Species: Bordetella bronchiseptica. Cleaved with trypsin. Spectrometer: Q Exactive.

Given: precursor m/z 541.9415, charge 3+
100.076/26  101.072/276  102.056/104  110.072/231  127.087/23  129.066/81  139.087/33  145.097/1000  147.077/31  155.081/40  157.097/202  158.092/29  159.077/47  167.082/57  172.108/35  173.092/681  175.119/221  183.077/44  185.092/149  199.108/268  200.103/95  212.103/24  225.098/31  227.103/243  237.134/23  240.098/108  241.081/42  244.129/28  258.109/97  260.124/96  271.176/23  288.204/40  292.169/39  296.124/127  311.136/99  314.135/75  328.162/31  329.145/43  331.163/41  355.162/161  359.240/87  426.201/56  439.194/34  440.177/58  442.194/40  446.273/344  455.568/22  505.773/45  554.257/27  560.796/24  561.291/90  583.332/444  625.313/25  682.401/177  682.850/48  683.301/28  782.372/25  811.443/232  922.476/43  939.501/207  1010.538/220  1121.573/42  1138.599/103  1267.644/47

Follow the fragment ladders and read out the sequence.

Charge 3+ and m/z 541.9415 put the neutral mass of the precursor at 1622.803 Da.

The y series goes from the C-terminus, and its starting value is water plus a proton (19.018):
y1 175.119: +156.101 = R
y2 288.204: +113.085 = L/I
y3 359.240: +71.036 = A
y4 446.273: +87.033 = S
y5 583.332: +137.059 = H
y6 682.401: +99.069 = V
y7 811.443: +129.042 = E
y8 939.501: +128.058 = Q
y9 1010.538: +71.037 = A
y10 1138.599: +128.061 = Q
y11 1267.644: +129.045 = E
From the final y ion to the whole peptide (MH+): 356.17 = an unread stretch

Take a proton (1.007) as the start and read the b series from the N-terminus:
b2 173.092: +172.085 = a gap, perhaps A + T
b3 260.124: +87.032 = S

Joining the ladders at b 260.124 and y 1267.644: 97.05 = P

That gives [172.085]SPEQAQEVHSALR; these steps do not settle the rest. L stands for leucine or isoleucine, which have the same mass.

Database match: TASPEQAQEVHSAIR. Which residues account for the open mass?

Gap 172.085 -> TA (172.085)
Calculated mass 1622.801 Da; observed 1622.803 Da.

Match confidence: confident
Peak labels:
175.119  y1+ +R
288.204  y2+ +I
359.240  y3+ +A
446.273  y4+ +S
583.332  y5+ +H
292.169  y5++
682.401  y6+ +V
811.443  y7+ +E
939.501  y8+ +Q
1010.538  y9+ +A
505.773  y9++
1138.599  y10+ +Q
1267.644  y11+ +E
682.850  y12++ +P
455.568  y12+++
173.092  b2+ +TA
260.124  b3+ +S
158.092  y1-NH3+
271.176  y2-NH3+
922.476  y8-NH3+
1121.573  y10-NH3+
560.796  y10-H2O++
561.291  y10-NH3++
625.313  y11-H2O++
155.081  b2-H2O+
145.097  a2+
157.097  int SP-CO
159.077  int AS
167.082  int SP-H2O
172.108  int QA-CO
185.092  int SP
199.108  int PE-CO
200.103  int QA
225.098  int HS
227.103  int PE
237.134  int VH
240.098  int EQ-H2O
258.109  int EQ
296.124  int SPE-H2O
311.136  int EQA-H2O
314.135  int SPE
328.162  int QAQ
329.145  int EQA
355.162  int PEQ
426.201  int PEQA
442.194  int SPEQ
554.257  int PEQAQ
683.301  int PEQAQE
101.072  immonium Q
102.056  immonium E
110.072  immonium H